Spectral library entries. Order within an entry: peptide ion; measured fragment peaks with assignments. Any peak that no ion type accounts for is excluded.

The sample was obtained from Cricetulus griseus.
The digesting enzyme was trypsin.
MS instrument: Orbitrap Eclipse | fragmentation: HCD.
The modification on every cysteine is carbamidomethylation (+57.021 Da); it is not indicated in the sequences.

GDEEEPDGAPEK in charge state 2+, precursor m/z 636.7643
145.06	6	a2
147.11	10	y1
173.06	22	b2
241.08	13	internal EE-H2O
245.08	7	internal DE
259.09	15	internal EE
284.09	8	b3-H2O
302.10	14	b3
341.15	5	internal PDGA
357.18	8	y7++
373.21	48	y3
388.14	6	internal EEE
413.13	11	b4-H2O
431.14	8	b4
501.26	14	y5
560.18	4	b5
616.29	6	y6
713.34	100	y7
824.38	11	y8-H2O
842.38	23	y8
971.43	18	y9
1100.48	4	y10
Confidence in the match: almost certain, 99%

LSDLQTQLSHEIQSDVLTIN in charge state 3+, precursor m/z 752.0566
173.13	17	a2
185.16	21	internal VL-CO
187.14	62	internal LT-CO
197.13	19	internal LT-H2O
201.12	21	b2
213.16	13	internal VL
215.14	39	internal LT
216.10	13	internal QS
229.12	12	y2-NH3
242.15	14	internal LQ
246.14	35	y2
298.14	10	b3-H2O
316.15	21	b3
331.13	22	internal QSD
429.23	14	b4
557.29	13	b5
626.81	16	b11++
738.37	12	b13-H2O++
746.37	10	prec-NH3+++
747.38	30	b13++
839.40	36	b15-H2O++
848.41	100	b15++
871.45	14	y8-H2O
888.93	13	b16-H2O++
889.44	23	b16-NH3++
897.96	15	b16++
898.46	20	b16++ isotope
968.49	10	b9-H2O
996.01	11	b18-H2O++
1005.02	11	b18++
1252.62	22	b11
1365.70	38	b12
1493.76	18	b13
1695.81	13	b15
Confidence in the match: almost certain, 99%

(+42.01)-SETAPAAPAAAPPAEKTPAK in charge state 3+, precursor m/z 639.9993
169.10	31	internal AP
218.15	9	y2
240.13	52	internal APA
241.08	27	b2-H2O
259.09	5	b2
311.17	38	internal APAA
315.20	11	y3
332.14	6	a3
337.19	4	internal PAAP
342.13	100	b3-H2O
360.14	19	b3
408.22	12	internal PAAPA
413.17	41	b4-H2O
469.77	27	y9++
479.26	19	internal PAAPAA
624.33	6	internal PPAEKT
624.85	43	y13++
652.30	5	b7-H2O
660.37	15	y14++
744.41	48	y7
779.92	6	y17++
841.48	13	y8
920.51	4	y9-H2O
938.53	88	y9
1009.56	17	y10
1080.60	10	y11
1151.63	7	y12
1248.69	36	y13
Confidence in the match: almost certain, 99%